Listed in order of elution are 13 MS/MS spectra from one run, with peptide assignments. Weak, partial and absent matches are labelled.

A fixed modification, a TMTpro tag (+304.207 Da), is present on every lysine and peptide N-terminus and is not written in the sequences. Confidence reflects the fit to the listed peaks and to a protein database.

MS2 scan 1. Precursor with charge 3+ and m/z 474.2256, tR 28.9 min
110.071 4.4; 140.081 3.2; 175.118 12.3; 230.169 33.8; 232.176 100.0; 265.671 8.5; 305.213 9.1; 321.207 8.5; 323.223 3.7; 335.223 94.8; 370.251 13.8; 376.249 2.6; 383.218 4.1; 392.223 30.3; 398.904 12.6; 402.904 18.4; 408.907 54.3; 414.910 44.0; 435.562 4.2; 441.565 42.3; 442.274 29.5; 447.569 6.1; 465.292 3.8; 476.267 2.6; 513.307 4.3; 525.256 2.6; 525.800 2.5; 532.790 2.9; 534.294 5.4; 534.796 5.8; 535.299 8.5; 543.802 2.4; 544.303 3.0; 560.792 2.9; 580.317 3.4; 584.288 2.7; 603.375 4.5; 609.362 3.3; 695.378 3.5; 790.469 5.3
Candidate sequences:
- S[+79.9663]RPSS[+79.9663]PAVR (60%)
- S[+79.9663]RPS[+79.9663]SPAVR (10%)
- none of these (30%)
Assigned peaks for the first candidate: y1 +R 175.118 | y4 +PAV 442.274 | y7-98 695.378 | b2-98^2+ 265.671 | b7-98^2+ 525.256 | precursor-98^3+ 441.565 | tag ion 305.213

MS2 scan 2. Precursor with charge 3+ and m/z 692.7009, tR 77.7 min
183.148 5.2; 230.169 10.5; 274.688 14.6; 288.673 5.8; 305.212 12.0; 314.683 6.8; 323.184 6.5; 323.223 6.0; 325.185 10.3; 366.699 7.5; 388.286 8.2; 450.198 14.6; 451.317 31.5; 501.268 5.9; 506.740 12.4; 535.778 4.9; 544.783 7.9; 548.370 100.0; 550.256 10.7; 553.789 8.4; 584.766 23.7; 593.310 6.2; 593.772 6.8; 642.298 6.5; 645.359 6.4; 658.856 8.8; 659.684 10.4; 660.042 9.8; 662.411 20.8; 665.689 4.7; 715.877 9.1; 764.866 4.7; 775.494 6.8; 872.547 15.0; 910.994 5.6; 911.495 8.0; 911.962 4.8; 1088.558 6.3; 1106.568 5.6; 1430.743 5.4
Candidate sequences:
- RDS[+79.9663]SSLSSPLNPK (90%)
- RDSS[+79.9663]SLSSPLNPK (5%)
Mods: phosphorylation on S3
Formula: C73[13C]14H149N20[15N]4O31P
Monoisotopic mass: 2075.0909 Da
Order taken from the database: R1-D2, S3-S8
Assigned peaks for the first candidate: y1 +K 451.317 | y2 +P 548.370 | y2^2+ 274.688 | y3 +N 662.411 | y4 +L 775.494 | y5 +P 872.547 | b2^2+ +RD 288.673 | b11^2+ 764.866 | b3-98 645.359 | b3-98^2+ 323.184 | b4-98^2+ 366.699 | b5-18^2+ 450.198 | b6-18^2+ 506.740 | b7-18^2+ 550.256 | b8-98 1106.568 | b8-98^2+ 553.789 | b8-18^2+ 593.772 | b9-18^2+ 642.298 | b10-98^2+ 658.856 | b11-98 1430.743 | b11-98^2+ 715.877 | precursor-98^3+ 660.042 | int PLN 325.185 | tag ion 305.212

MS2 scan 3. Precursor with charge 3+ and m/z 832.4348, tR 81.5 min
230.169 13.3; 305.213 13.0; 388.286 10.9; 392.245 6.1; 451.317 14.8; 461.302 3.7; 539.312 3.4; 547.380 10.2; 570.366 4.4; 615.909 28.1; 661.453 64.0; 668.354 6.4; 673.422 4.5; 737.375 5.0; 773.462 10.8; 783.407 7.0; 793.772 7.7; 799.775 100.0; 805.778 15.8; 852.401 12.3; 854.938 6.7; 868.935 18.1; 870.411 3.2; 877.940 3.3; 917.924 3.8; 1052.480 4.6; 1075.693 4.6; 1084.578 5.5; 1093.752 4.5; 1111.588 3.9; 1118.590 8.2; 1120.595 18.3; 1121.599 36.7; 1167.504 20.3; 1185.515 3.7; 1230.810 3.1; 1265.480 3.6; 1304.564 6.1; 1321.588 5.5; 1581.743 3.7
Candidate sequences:
- SFES[+79.9663]DAEDHKPLK (98%)
Mods: phosphorylation on S4
Formula: C89[13C]21H175N20[15N]6O36P
Monoisotopic mass: 2494.2927 Da
Order taken from the database: S4-D5, A6-E7, P11-L12
Assigned peaks: y1 +K 451.317 | y3 +PL 661.453 | y4 +K 1093.752 | y4^2+ 547.380 | y5 +H 1230.810 | y5^2+ 615.909 | y6^2+ +D 673.422 | y8^2+ +AE 773.462 | b1 +S 392.245 | b2 +F 539.312 | b3 +E 668.354 | b8 1265.480 | b10^2+ +HK 917.924 | b4-98 737.375 | b5-98 852.401 | b7-98 1052.480 | b8-98 1167.504 | b9-98 1304.564 | b10-98^2+ 868.935 | precursor-98^3+ 799.775 | int HK 570.366 | tag ion 305.213

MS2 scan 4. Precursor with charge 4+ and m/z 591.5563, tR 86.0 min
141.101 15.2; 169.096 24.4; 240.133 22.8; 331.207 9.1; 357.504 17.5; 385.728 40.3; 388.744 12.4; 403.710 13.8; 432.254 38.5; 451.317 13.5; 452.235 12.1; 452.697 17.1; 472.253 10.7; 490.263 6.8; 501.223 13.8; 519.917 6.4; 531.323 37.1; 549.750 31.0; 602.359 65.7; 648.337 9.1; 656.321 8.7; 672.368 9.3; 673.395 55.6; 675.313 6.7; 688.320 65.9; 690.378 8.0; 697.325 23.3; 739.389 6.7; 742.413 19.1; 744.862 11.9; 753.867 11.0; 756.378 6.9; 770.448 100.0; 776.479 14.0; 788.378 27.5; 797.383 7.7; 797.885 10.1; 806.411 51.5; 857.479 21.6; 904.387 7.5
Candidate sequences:
- M[+15.9949]DRT[+79.9663]PPPPTLSPAAVTVGR (85%)
- none of these (15%)
Mods: oxidation on M1 and phosphorylation on T4
Formula: C93[13C]7H169N26[15N]2O33PS
Monoisotopic mass: 2362.2041 Da
Order taken from the database: M1-T4, P7-T9, V17-R19
Assigned peaks: y3 +VGR 331.207 | y4 +T 432.254 | y5 +V 531.323 | y6 +A 602.359 | y7 +A 673.395 | y8 +P 770.448 | y8^2+ 385.728 | y9 +S 857.479 | b4 904.387 | b4^2+ 452.697 | b5^2+ +P 501.223 | b6^2+ +P 549.750 | b9^2+ +PPT 697.325 | b10^2+ +L 753.867 | b11^2+ +S 797.383 | b4-98 806.411 | b4-98^2+ 403.710 | b5-98^2+ 452.235 | b9-98^2+ 648.337 | b9-18^2+ 688.320 | b10-18^2+ 744.862 | b11-18^2+ 788.378 | int PA-28 141.101 | int PA 169.096 | int PAA 240.133 | int PPPPT 490.263 | b11^2+ M+1 797.885

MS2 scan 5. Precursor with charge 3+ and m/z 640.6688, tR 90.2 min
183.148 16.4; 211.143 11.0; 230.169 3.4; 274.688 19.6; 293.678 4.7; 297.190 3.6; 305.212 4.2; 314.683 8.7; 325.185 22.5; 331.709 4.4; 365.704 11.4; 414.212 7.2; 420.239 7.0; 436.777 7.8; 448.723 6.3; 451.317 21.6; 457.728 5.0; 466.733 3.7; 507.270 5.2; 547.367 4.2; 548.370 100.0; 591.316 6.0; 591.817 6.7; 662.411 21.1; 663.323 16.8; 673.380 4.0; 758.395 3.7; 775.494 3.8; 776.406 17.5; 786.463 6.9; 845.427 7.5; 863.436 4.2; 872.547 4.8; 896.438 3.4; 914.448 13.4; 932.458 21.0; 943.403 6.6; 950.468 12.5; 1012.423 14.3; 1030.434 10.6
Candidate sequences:
- DSSS[+79.9663]LSSPLNPK (55%)
- DSS[+79.9663]SLSSPLNPK (40%)
Assigned peaks for the first candidate: y1 +K 451.317 | y2 +P 548.370 | y2^2+ 274.688 | y3 +N 662.411 | y3^2+ 331.709 | y4 +L 775.494 | y5 +P 872.547 | y5^2+ 436.777 | b1 +D 420.239 | b2 +S 507.270 | b4-98 663.323 | b5-98 776.406 | b6-98 863.436 | b6-18 943.403 | b7-98 950.468 | b7-18 1030.434 | int PL-28 183.148 | int PL 211.143 | int PLN 325.185 | tag ion 305.212

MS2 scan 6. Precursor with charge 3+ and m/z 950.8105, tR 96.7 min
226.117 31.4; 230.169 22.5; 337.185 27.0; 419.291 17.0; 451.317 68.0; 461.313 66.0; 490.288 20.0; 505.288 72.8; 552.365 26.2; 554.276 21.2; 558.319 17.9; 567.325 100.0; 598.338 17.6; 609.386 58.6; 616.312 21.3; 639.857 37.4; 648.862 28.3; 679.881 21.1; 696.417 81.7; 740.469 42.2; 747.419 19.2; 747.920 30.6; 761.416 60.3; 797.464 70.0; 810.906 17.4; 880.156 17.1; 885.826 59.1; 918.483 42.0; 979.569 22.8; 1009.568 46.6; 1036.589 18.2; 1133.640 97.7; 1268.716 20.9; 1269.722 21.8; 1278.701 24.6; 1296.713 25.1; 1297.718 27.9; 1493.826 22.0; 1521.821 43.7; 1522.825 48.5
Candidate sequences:
- RPLS[+79.9663]GPDVSTPQPGS[+79.9663]LTSGTK (90%)
Mods: phosphorylation on S4 and phosphorylation on S15
Formula: C104[13C]14H200N28[15N]4O44P2
Monoisotopic mass: 2849.4223 Da
Order taken from the database: P2-D7, V8-Q12, P13-L16
Assigned peaks: y1 +K 451.317 | y2 +T 552.365 | y3 +G 609.386 | y4 +S 696.417 | y5 +T 797.464 | y9^2+ 616.312 | b1 +R 461.313 | b7^2+ 554.276 | y7-98 979.569 | y7-98^2+ 490.288 | y8-98 1036.589 | y9-98 1133.640 | y9-98^2+ 567.325 | y11-98^2+ 679.881 | b4-98 740.469 | b7-98 1009.568 | b7-98^2+ 505.288 | b9-98^2+ 598.338 | b10-98 1296.713 | b10-98^2+ 648.862 | b12-98 1521.821 | b12-98^2+ 761.416 | int PQ 226.117 | b10-98 M+1 1297.718 | b12-98 M+1 1522.825

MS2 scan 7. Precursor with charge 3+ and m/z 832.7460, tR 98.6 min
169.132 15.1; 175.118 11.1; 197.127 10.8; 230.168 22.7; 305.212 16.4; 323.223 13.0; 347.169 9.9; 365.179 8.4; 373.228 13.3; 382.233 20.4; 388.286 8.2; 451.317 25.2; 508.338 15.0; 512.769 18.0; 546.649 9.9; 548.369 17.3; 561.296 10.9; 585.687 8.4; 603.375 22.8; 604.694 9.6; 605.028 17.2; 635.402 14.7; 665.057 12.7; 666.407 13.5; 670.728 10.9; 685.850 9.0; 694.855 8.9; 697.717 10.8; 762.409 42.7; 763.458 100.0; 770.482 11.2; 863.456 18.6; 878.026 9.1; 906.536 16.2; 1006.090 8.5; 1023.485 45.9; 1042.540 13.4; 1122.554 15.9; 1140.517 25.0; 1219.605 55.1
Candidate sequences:
- NLATS[+79.9663]ADT[+79.9663]PPSTIPGTGK (40%)
- NLAT[+79.9663]SADT[+79.9663]PPSTIPGTGK (30%)
- NLAT[+79.9663]S[+79.9663]ADTPPSTIPGTGK (10%)
- none of these (20%)
Assigned peaks for the first candidate: y1 +K 451.317 | y2 +G 508.338 | y4 +GT 666.407 | y5 +P 763.458 | y5^2+ 382.233 | b3 +NLA 603.375 | y5-18^2+ 373.228 | b8-98 1140.517 | tag ion 305.212

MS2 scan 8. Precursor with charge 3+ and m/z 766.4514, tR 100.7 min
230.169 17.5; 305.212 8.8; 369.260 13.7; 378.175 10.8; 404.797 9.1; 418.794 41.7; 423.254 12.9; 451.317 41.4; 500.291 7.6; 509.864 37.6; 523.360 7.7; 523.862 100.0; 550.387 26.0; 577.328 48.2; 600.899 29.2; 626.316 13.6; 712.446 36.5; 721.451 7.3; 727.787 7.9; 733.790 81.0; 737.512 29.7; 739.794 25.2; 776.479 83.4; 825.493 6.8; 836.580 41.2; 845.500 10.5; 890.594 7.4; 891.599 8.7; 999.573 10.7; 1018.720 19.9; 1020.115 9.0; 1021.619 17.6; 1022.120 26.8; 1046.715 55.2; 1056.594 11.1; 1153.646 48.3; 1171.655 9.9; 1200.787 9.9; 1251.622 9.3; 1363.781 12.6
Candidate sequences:
- KVPLPGPGS[+79.9663]PEVK (99%)
Mods: phosphorylation on S9
Formula: C84[13C]21H177N18[15N]6O29P
Monoisotopic mass: 2296.3378 Da
Order taken from the database: P3-L4, P5-G6, P7-S9, P10-E11
Assigned peaks: y1 +K 451.317 | y2 +V 550.387 | y4 +PE 776.479 | y9 1251.622 | y9^2+ 626.316 | b1 +K 737.512 | b1^2+ 369.260 | b2 +V 836.580 | b2^2+ 418.794 | b4 +PL 1046.715 | b4^2+ 523.862 | b6 +PG 1200.787 | b6^2+ 600.899 | y5-98 845.500 | y5-98^2+ 423.254 | y7-98 999.573 | y7-98^2+ 500.291 | y8-98 1056.594 | y9-98 1153.646 | y9-98^2+ 577.328 | y11-98 1363.781 | b9-98^2+ 712.446 | b11-98^2+ 825.493 | a4 1018.720 | precursor-98^3+ 733.790 | tag ion 305.212

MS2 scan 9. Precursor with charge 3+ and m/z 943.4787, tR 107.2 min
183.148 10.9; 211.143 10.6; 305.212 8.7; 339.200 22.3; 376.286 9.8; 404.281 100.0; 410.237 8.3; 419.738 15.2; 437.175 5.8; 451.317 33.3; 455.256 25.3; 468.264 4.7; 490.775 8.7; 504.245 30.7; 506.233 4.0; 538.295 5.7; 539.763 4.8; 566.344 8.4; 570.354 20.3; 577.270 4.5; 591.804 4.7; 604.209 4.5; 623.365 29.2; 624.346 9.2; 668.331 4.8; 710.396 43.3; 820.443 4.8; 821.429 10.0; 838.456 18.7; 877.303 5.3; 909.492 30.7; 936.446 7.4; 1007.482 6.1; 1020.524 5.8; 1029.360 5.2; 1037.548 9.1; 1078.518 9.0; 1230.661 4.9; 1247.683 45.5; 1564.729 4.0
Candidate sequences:
- VPS[+79.9663]PGNAASDSTLPLQAQSGDK (99%)
Mods: phosphorylation on S3
Formula: C105[13C]14H197N28[15N]4O44P
Monoisotopic mass: 2827.4250 Da
Order taken from the database: P2-S3, P4-N6, S9-L13, P14-L15
Assigned peaks: y1 +K 451.317 | y2 +D 566.344 | y3 +G 623.365 | y4 +S 710.396 | y5 +Q 838.456 | y6 +A 909.492 | y7 +Q 1037.548 | y9 +PL 1247.683 | y9^2+ 624.346 | b1 +V 404.281 | b3 +PS[+79.9663] 668.331 | b6 +PGN 936.446 | b7 +A 1007.482 | b8 +A 1078.518 | y5-18 820.443 | y5-17 821.429 | y7-17 1020.524 | y9-17 1230.661 | b3-98 570.354 | a1 376.286 | int LP-28 183.148 | int LP 211.143 | int PLQ 339.200 | int PLQA 410.237 | int PLQAQ 538.295 | int PS[+79.9663]PGNA 604.209 | tag ion 305.212

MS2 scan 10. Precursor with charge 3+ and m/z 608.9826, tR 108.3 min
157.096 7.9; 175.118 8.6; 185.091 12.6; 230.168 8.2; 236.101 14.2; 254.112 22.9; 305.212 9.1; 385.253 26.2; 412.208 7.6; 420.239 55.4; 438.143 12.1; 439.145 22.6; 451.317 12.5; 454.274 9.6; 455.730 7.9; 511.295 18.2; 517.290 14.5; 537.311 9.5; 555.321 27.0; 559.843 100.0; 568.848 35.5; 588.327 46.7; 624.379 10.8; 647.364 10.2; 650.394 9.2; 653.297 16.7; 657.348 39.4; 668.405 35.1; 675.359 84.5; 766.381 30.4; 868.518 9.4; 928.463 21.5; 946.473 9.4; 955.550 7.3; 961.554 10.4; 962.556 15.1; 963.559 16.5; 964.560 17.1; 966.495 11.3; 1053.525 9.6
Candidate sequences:
- DPASPSSIITS[+79.9663]PLR (95%)
Mods: phosphorylation on S11
Formula: C70[13C]7H131N18[15N]2O28P
Monoisotopic mass: 1823.9355 Da
Order taken from the database: T10-S11, P12-L13
Assigned peaks: y1 +R 175.118 | y3 +PL 385.253 | y5 +TS[+79.9663] 653.297 | y6 +I 766.381 | y8 +SI 966.495 | y9 +S 1053.525 | b1 +D 420.239 | b2 +P 517.290 | b3 +A 588.327 | b4 +S 675.359 | b7 +PSS 946.473 | y4-98 454.274 | y5-98 555.321 | y6-98 668.405 | y8-98 868.518 | y9-98 955.550 | b4-18 657.348 | b7-18 928.463 | a4 647.364 | int SP-28 157.096 | int SP 185.091 | tag ion 305.212

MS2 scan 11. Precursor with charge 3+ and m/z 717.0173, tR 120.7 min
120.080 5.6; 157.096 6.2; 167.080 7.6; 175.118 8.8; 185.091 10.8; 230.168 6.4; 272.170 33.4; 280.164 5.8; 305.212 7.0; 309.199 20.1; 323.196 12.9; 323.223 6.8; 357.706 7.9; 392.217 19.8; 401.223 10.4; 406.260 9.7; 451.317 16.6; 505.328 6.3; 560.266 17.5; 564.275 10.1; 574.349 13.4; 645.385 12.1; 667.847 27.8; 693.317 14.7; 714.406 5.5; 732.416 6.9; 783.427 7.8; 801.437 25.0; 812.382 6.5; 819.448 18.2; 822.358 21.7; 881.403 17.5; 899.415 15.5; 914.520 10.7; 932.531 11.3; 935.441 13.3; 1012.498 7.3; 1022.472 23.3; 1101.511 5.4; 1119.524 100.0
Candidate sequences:
- TVS[+79.9663]ASSLPSLEEYEPR (98%)
Mods: phosphorylation on S3
Formula: C84[13C]7H147N20[15N]2O35P
Monoisotopic mass: 2148.0312 Da
Order taken from the database: S3-L7, Y13-E14
Assigned peaks: y1 +R 175.118 | y2 +P 272.170 | y4 +YE 564.275 | y5 +E 693.317 | y6 +E 822.358 | y7 +L 935.441 | y8 +S 1022.472 | y9 +P 1119.524 | y9^2+ 560.266 | b1 +T 406.260 | b2 +V 505.328 | y9-18 1101.511 | b3-98 574.349 | b4-98 645.385 | b5-98 732.416 | b5-18 812.382 | b6-98 819.448 | b6-18 899.415 | b7-98 932.531 | b7-18 1012.498 | int PS-28 157.096 | int PS-18 167.080 | int PS 185.091 | tag ion 305.212

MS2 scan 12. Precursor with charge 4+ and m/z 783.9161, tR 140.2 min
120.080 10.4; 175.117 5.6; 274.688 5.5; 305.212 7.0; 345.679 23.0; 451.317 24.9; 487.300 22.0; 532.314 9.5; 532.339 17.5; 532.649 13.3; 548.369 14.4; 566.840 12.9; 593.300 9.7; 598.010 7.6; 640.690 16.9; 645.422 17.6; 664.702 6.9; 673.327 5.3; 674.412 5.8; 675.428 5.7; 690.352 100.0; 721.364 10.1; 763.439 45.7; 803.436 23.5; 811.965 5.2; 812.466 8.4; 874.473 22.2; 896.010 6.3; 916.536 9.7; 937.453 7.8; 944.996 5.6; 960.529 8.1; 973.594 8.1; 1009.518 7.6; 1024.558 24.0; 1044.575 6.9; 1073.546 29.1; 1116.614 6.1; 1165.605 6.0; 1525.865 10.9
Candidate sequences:
- NLLPAYRPNLS[+79.9663]PPAEAGLALPPTGYR (90%)
Mods: phosphorylation on S11
Formula: C134[13C]7H224N35[15N]2O41P
Monoisotopic mass: 3131.6494 Da
Order taken from the database: N1-L2, P4-R7, P8-A14, P22-Y25
Assigned peaks: y1 +R 175.117 | y5 593.300 | y6 +P 690.352 | y6^2+ 345.679 | y7 +L 803.436 | y8 +A 874.473 | y10 +GL 1044.575 | b2 +NL 532.339 | b3 +L 645.422 | b7^2+ 566.840 | b14^2+ 944.996 | b15^2+ +E 1009.518 | b17^2+ +AG 1073.546 | b19^2+ +LA 1165.605 | y6-17 673.327 | b11-98 1525.865 | b11-98^2+ 763.439 | b12-98^2+ 811.965 | b14-98^2+ 896.010 | b15-98^2+ 960.529 | b17-98^2+ 1024.558 | b19-98^2+ 1116.614 | tag ion 305.212 | b12-98^2+ M+1 812.466

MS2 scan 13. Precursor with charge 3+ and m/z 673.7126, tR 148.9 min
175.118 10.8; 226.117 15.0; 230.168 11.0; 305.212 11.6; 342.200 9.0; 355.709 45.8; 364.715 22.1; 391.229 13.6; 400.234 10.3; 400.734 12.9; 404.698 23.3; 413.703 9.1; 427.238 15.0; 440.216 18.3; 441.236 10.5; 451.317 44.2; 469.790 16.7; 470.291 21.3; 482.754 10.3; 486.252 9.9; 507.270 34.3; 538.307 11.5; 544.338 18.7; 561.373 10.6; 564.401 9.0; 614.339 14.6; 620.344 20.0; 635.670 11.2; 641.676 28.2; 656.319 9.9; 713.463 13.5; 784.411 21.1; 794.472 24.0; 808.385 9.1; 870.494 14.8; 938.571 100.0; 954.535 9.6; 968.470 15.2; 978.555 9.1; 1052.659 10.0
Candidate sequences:
- GLS[+79.9663]PSAALPQAQLLLR (85%)
- none of these (15%)
Mods: phosphorylation on S3
Formula: C81[13C]7H153N22[15N]2O27P
Monoisotopic mass: 2018.1250 Da
Order taken from the database: G1-A7, P9-Q10, A11-L15
Assigned peaks: y1 +R 175.118 | y6 713.463 | y8 +PQ 938.571 | y8^2+ 469.790 | b7 968.470 | b3-98 544.338 | b5-18 808.385 | b7-98 870.494 | tag ion 305.212

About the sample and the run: The sample: fraction: 7. Peptides were produced with trypsin as the protease. Precursors were fragmented using HCD.